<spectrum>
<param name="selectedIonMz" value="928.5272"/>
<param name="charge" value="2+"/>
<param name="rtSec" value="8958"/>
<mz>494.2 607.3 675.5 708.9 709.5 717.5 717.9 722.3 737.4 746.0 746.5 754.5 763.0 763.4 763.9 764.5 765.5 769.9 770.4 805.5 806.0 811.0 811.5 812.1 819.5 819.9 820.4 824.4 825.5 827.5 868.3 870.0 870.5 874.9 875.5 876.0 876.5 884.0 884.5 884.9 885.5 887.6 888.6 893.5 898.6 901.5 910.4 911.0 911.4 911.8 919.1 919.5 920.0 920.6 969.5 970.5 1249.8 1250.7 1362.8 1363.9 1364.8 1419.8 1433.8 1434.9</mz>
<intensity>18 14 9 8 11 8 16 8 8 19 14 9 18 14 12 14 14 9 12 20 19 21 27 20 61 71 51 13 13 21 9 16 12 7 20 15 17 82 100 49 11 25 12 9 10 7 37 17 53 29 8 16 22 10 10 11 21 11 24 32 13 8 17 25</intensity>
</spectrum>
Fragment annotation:
| m/z | ion |
|---|---|
| 494.2 | y5 |
| 607.3 | y6 |
| 754.5 | y7 |
| 868.3 | y8 |
| 969.5 | y9 |
| 675.5 | b3 |
| 887.6 | b5 |
| 1249.8 | b8 |
| 1362.8 | b9 |
| 1433.8 | b10 |
| 717.5 | b10++ |
| 819.9 | b12++ |
| 884.5 | b13++ |
| 770.4 | b4-H2O |
| 870.5 | b5-NH3 |
| 874.9 | b13-H2O++ |
| 919.5 | precursor-H2O++ |
| 888.6 | b5 M+1 |
| 1250.7 | b8 M+1 |
Rank 1: LK[iTRAQ8plex]EIVTNFLAGFEA, probability 0.99
PTMs: an iTRAQ 8-plex tag on K2; Intensity explained: 30%; Bonds covered: 9 of 13; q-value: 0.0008; Protein match: ATP synthase F(1) complex subunit alpha, mitochondrial (ATP5F1A, P25705)

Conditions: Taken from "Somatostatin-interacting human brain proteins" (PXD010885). The sample was obtained from Homo sapiens. Conditions of this sample: material: brain frontal lobe extract; clinical group: non-dementia postmortem; extract: streptavidin affinity capture eluate with biotinylated somatostatin peptide baits; mixed baits: SST28, SST14, SST14Δ7–10 control. Digest: trypsin. Fragmentation by CID; spectra measured on Orbitrap Fusion ETD. MS2 resolution: low (0.5 m/z tolerance).